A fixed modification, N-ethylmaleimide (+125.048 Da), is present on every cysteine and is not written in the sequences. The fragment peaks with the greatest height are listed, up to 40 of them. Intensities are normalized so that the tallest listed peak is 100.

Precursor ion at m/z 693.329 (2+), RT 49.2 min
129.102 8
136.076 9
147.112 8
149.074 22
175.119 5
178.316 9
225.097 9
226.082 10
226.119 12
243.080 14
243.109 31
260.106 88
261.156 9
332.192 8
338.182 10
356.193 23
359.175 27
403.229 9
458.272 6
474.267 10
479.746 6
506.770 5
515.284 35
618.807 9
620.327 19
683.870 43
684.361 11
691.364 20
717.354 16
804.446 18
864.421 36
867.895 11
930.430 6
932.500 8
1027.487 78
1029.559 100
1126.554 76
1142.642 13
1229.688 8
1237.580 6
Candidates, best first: {"MQVYFNEAAANK": 0.99}
Formula: C61H92N16O19S
Monoisotopic mass: 1384.6445 Da
Intensity explained: 48%
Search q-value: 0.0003
Observed mass: 1384.643 Da
Order taken from the database: M1-Q2, N6-E7
Annotated peaks:
129.102 8 y1-H2O
136.076 9 immonium Y
147.112 8 y1
149.074 22 ?
175.119 5 ?
178.316 9 ?
225.097 9 ?
226.082 10 ?
226.119 12 ?
243.080 14 b2-NH3
243.109 31 ?
260.106 88 b2
261.156 9 y2
332.192 8 y3
338.182 10 ?
356.193 23 ?
359.175 27 b3
403.229 9 y4
458.272 6 ?
474.267 10 y5
479.746 6 ?
506.770 5 ?
515.284 35 ?
618.807 9 y11-H2O^2
620.327 19 ?
683.870 43 ?
684.361 11 ?
691.364 20 ?
717.354 16 y7
804.446 18 ?
864.421 36 y8
867.895 11 ?
930.430 6 ?
932.500 8 ?
1027.487 78 y9
1029.559 100 ?
1126.554 76 y10
1142.642 13 ?
1229.688 8 ?
1237.580 6 y11-NH3

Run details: The study's record names Yarrowia lipolytica and Rhodotorula toruloides. Experimental condition: strain: IFO0880; material: cells; method: label-free data-dependent acquisition, Orbitrap Fusion Lumos. Protease: trypsin. The technique used to fragment the peptides was HCD.